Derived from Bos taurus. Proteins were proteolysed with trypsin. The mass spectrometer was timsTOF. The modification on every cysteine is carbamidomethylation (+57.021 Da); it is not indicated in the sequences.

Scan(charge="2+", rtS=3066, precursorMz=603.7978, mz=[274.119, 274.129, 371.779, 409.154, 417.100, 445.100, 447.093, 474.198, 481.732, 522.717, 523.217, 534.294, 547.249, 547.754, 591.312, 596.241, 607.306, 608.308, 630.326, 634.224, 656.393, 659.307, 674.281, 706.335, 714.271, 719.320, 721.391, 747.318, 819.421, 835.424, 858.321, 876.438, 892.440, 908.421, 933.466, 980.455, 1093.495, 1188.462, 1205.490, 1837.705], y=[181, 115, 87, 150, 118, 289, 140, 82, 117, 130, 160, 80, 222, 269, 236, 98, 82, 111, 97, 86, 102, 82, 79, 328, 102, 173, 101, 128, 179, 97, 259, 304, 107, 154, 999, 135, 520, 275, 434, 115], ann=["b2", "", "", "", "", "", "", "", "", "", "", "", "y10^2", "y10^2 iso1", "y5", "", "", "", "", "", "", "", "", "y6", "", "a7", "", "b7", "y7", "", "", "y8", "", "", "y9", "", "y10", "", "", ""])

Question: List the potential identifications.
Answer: ICGGLDMLAEK, 99%